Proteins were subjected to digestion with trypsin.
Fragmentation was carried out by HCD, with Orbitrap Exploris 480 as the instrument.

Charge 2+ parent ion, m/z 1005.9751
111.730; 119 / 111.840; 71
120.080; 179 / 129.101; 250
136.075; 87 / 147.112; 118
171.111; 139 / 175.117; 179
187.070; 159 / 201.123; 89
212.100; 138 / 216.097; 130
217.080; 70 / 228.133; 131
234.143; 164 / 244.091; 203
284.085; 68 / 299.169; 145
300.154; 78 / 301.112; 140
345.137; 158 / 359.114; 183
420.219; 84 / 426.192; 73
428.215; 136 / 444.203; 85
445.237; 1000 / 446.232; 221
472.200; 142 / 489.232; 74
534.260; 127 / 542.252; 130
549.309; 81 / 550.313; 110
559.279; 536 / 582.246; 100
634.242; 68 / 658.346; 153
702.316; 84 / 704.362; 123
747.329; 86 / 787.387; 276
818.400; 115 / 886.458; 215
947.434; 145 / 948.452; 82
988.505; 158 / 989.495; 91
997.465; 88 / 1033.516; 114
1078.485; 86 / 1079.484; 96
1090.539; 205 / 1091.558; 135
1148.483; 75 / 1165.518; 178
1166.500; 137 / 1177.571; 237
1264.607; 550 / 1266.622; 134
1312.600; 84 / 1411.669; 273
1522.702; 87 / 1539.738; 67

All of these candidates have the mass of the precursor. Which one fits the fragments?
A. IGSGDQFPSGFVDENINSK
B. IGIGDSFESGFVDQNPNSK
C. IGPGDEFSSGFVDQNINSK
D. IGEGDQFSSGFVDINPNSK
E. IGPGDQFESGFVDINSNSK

IGEGDQFSSGFVDINPNSK, choice D.

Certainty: 99%
Labelled peaks: 147.112 [y1]; 234.143 [y2]; 445.237 [y4]; 559.279 [y5]; 787.387 [y7]; 886.458 [y8]; 1033.516 [y9]; 1090.539 [y10]; 1177.571 [y11]; 1264.607 [y12]; 1411.669 [y13]; 1539.738 [y14]; 171.111 [b2]; 300.154 [b3]; 472.200 [b5]; 747.329 [b7]; 129.101 [y1-H2O]; 428.215 [y4-NH3]; 542.252 [y5-NH3]; 1522.702 [y14-NH3]; 582.246 [b6-H2O]; 444.203 [a5]; 997.465 [precursor-NH3^2]; 187.070 [int(GE)]; 212.100 [int(NP)]; 216.097 [int(DQ-CO)]; 228.133 [int(IN)]; 244.091 [int(DQ)]; 301.112 [int(GDQ)]; 120.080 [immonium F]